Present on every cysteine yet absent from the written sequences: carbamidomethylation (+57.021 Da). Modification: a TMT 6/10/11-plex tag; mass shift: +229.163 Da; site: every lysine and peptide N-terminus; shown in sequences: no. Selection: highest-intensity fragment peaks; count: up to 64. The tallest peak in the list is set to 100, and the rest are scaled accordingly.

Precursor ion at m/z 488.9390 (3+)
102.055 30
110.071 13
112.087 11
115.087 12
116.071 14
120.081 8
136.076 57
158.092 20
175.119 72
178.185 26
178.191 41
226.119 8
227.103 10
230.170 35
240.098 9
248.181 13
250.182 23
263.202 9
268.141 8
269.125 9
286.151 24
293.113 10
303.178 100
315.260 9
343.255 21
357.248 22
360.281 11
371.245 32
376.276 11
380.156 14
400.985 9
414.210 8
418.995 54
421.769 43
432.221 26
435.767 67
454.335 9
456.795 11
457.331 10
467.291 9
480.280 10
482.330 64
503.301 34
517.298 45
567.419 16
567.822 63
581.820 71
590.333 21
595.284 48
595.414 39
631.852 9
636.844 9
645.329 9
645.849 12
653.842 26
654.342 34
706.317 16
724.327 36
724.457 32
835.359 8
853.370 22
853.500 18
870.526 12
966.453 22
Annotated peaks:
  175.119 y1
  303.178 y2
  432.221 y3
  595.284 y4
  724.327 y5
  853.370 y6
  966.453 y7
  343.255 b1
  250.182 b2++
  371.245 b4++
  870.526 b5
  435.767 b5++
  517.298 b6++
  581.820 b7++
  645.849 b8++
  158.092 y1-NH3
  286.151 y2-NH3
  414.210 y3-H2O
  706.317 y5-H2O
  835.359 y6-H2O
  482.330 b2-NH3
  595.414 b3-NH3
  724.457 b4-NH3
  853.500 b5-NH3
  636.844 b8-H2O++
  315.260 a1
  293.113 int EY
  102.055 immonium E
  112.087 immonium R-NH3
  136.076 immonium Y
  230.170 intact tag
ID: LRLEEYEQR - high
Error: +1.1 ppm; Explained intensity: 62%; Bonds covered: 8 of 8; Source protein: Microtubule-actin cross-linking factor 1, isoforms 1/2/3/4/5 (MACF1, Q9UPN3); Location: 1058-1066; Residues the ladder does not order: none

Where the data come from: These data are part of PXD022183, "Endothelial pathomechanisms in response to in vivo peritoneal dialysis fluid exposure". The sample is from Homo sapiens. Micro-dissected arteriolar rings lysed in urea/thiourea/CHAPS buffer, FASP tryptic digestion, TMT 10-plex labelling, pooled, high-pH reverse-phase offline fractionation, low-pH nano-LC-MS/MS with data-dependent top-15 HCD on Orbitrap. Enzyme used for proteolysis: trypsin. Instrument: Q Exactive; fragmentation: HCD.